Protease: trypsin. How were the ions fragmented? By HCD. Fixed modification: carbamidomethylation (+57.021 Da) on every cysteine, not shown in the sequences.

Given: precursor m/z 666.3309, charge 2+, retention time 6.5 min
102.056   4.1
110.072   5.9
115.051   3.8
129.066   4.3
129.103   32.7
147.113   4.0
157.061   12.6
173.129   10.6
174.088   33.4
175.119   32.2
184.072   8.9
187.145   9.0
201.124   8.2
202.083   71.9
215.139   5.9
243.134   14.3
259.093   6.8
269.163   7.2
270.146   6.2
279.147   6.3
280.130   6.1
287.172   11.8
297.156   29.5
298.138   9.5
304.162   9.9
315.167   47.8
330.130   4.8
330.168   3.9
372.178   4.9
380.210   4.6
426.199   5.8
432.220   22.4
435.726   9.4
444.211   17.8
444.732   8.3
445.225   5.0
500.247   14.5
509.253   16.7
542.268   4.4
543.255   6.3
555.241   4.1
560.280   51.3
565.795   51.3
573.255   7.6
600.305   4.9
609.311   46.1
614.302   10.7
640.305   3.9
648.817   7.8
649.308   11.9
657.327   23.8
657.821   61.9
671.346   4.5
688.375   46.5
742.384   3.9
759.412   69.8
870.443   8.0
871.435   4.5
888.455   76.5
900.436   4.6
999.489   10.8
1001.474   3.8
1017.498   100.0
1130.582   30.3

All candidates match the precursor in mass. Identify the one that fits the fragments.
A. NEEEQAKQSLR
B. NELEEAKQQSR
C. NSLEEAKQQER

Best fit: C
In terms of matched b and y ions, the counts are 2 for A, 2 for B and 19 for C.

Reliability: near certain, 99%
Explained peaks: 102.056 [immonium E], 173.129 [int. SL-CO], 174.088 [a2], 175.119 [y1], 184.072 [b2-H2O], 201.124 [int. SL], 202.083 [b2], 215.139 [int. LE-CO], 243.134 [int. LE], 259.093 [int. EE], 287.172 [a3], 297.156 [b3-H2O], 298.138 [b3-NH3], 304.162 [y2], 315.167 [b3], 330.130 [int. EEA], 330.168 [int. SLE], 372.178 [int. LEE], 380.210 [y6²⁺], 426.199 [b4-H2O], 432.220 [y3], 435.726 [y7-H2O²⁺], 444.211 [b4], 444.732 [y7²⁺], 500.247 [y8-H2O²⁺], 509.253 [y8²⁺], 542.268 [y4-H2O], 543.255 [y4-NH3], 555.241 [b5-H2O], 560.280 [y4], 565.795 [y9²⁺], 573.255 [b5], 600.305 [y10-H2O²⁺], 609.311 [y10²⁺], 657.327 [parent-H2O²⁺], 657.821 [parent-NH3²⁺], 671.346 [y5-NH3], 688.375 [y5], 742.384 [y6-NH3], 759.412 [y6], 870.443 [y7-H2O], 871.435 [y7-NH3], 888.455 [y7], 900.436 [b8], 999.489 [y8-H2O], 1017.498 [y8], 1130.582 [y9]